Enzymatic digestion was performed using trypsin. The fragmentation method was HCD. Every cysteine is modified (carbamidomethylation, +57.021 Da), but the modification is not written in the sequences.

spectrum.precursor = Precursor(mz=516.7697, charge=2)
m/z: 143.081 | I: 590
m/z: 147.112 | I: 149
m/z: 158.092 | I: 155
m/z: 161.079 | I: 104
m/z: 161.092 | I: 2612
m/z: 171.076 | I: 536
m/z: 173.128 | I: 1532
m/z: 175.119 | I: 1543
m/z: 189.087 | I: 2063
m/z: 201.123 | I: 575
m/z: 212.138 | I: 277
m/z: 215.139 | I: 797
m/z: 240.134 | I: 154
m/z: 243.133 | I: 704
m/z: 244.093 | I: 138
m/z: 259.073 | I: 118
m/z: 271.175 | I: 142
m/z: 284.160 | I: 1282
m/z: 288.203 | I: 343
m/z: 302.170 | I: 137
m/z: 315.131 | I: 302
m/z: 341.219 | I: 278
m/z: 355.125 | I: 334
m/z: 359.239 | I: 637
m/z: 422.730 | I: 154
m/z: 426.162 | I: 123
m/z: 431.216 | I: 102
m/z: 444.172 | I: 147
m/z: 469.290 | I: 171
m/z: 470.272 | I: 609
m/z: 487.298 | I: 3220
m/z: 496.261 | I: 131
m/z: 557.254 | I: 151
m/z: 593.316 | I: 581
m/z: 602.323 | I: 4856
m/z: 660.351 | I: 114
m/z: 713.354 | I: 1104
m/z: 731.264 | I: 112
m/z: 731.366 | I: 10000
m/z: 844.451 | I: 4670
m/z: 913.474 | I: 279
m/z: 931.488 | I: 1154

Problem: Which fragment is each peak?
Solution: y1+ 175.119, y2+ 288.203, y3+ 359.239, y4+ 487.298, y5+ 602.323, y6+ 731.366, y7+ 844.451, y7++ 422.730, y8+ 931.488, b2+ 189.087, b3+ 302.170, b4+ 431.216, y1-NH3+ 158.092, y2-NH3+ 271.175, y4-H2O+ 469.290, y4-NH3+ 470.272, y6-H2O+ 713.354, y8-H2O+ 913.474, b2-H2O+ 171.076, b3-H2O+ 284.160, a2+ 161.092, internal SI-CO 173.128, internal SI 201.123, internal IE-CO 215.139, internal IE 243.133, internal DQ 244.093, internal DQA 315.131, internal EDQA 444.172

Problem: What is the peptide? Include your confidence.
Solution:
  TSIEDQALR	0.99

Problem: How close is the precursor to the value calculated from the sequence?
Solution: Computed m/z 516.7696, giving +0.1 ppm error.

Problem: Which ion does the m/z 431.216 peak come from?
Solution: For m/z 431.216, the assignment is b4+: the first 4 residues (TSIE), charge 1+.